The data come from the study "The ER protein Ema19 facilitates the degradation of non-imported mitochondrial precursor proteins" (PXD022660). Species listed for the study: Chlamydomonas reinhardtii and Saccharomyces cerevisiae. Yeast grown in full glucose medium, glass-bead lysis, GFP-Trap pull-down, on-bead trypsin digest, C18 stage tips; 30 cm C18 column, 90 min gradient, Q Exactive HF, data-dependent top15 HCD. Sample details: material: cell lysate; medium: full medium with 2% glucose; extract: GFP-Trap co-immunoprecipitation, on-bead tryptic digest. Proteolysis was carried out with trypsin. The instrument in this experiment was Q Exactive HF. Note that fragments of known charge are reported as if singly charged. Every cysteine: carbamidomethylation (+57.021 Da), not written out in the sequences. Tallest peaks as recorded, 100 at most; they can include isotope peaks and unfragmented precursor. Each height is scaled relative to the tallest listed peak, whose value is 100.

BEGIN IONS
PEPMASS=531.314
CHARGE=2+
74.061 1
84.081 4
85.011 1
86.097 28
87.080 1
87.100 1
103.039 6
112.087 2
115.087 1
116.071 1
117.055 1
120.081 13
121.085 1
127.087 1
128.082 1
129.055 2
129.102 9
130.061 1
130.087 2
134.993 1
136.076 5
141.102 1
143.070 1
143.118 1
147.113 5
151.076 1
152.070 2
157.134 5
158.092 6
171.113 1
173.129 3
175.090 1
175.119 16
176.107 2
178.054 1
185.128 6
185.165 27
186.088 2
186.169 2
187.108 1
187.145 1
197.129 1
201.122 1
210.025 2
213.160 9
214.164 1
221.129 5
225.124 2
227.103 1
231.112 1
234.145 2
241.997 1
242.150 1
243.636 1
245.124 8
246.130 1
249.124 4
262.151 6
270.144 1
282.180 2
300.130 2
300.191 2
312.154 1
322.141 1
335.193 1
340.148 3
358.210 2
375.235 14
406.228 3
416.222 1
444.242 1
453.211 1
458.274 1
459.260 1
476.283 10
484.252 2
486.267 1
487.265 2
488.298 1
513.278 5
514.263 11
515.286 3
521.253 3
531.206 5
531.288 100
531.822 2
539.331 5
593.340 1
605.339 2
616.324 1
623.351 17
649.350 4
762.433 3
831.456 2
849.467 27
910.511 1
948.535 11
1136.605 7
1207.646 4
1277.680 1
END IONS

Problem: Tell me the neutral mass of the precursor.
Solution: Applying (m/z − 1.00728) × 2 yields 1060.613 Da.

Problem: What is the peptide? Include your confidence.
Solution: IVSLKDATSK
Probability correct: 99%

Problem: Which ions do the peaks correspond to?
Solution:
74.061 → imm T
84.081 → imm K-17
86.097 → imm L/I
87.100 → imm L/I M+1
129.102 → y1-18
130.087 → y1-17
147.113 → y1
185.165 → a2
186.169 → a2 M+1
213.160 → b2
214.164 → b2 M+1
234.145 → y2
282.180 → b3-18
300.191 → b3
335.193 → y3
406.228 → y4
444.242 → internal-SLKD
521.253 → y5
649.350 → y6
762.433 → y7
831.456 → y8-18
849.467 → y8
948.535 → y9

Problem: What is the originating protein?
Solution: Glutamine--tRNA ligase (GLN4, P13188, Saccharomyces cerevisiae), residues 800 to 809.

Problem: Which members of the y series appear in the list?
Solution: y1, y2, y3, y4, y5, y6, y7, y8 and y9.